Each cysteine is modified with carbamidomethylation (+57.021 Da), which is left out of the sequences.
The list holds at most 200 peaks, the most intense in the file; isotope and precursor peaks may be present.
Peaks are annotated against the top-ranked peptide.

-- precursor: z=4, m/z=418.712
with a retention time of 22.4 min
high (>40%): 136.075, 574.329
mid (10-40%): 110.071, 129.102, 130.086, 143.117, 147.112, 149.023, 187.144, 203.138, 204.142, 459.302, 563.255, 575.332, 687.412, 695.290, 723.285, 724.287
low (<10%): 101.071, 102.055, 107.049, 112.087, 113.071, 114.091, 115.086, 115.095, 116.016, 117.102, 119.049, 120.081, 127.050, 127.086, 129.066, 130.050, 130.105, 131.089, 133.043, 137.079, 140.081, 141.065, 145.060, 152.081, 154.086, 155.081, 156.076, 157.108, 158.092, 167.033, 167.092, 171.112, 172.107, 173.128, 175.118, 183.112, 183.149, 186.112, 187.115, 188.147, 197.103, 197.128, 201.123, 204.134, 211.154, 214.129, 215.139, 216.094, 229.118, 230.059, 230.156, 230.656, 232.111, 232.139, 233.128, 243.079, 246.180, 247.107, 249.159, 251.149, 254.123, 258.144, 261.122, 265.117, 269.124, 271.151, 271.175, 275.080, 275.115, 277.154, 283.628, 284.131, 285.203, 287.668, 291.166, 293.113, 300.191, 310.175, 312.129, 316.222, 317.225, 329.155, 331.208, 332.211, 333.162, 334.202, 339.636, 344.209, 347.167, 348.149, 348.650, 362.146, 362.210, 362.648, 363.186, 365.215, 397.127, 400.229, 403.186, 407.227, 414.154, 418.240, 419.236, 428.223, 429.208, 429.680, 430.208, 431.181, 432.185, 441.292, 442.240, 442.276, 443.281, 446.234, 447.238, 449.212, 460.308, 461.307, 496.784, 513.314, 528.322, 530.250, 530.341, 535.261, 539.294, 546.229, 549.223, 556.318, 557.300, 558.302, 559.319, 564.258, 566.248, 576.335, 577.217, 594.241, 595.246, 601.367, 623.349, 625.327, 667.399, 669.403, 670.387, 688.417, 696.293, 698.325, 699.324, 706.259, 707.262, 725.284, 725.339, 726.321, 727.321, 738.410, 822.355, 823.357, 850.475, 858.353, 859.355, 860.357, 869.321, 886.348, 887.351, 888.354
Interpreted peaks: 136.075 (Imm-Y) | 574.329 (y5) | 459.302 (y4) | 129.102 (y1-H2O) | 575.332 (y5 isotope) | 687.412 (y6) | 563.255 (internal NRYE) | 130.086 (y1-NH3) | 147.112 (y1) | 431.181 (internal CNR) | 133.043 (Imm-C(cam)) | 102.055 (Imm-E) | 137.079 (Imm-Y isotope) | 557.300 (y5-NH3) | 329.155 (internal N(deam)GR) | 460.308 (y4 isotope) | 442.276 (y4-NH3) | 112.087 (Imm-R-NH3) | 564.258 (internal NRYE isotope) | 594.241 (internal CNRY) | 230.156 (y4++) | 688.417 (y6 isotope) | 850.475 (y7) | 576.335 (y5 2nd isotope) | 822.355 (b6) | 246.180 (y2) | 558.302 (y5-NH3 isotope) | 287.668 (y5++) | 670.387 (y6-NH3) | 432.185 (internal CNR isotope) | 595.246 (internal CNRY isotope) | 442.240 (internal LN(deam)GR) | 230.656 (y4++ isotope) | 130.105 (y1-H2O isotope) | 344.209 (y6++) | 530.250 (b4) | 461.307 (y4 2nd isotope) | 428.223 (internal N(deam)GRV) | 232.111 (a2) | 823.357 (b6 isotope) | 449.212 (internal RYE) | 443.281 (y4-NH3 isotope) | 441.292 (y4-H2O) | 131.089 (y1-NH3 isotope)
Match: VCNRYEYLN(deam)GRVK
Conf.: high
Mods: deamidation on N9
Share of listed intensity explained: 46%
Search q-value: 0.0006
Source protein: Plasminogen (PLG, P80010)
Protein's organism: Equus caballus

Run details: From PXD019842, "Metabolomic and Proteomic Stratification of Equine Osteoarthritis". The sample is from Equus caballus. Sample details: material: synovial fluid; extract: ProteoMiner depleted. Protease: trypsin. The mass spectrometer used for acquisition was Q Exactive.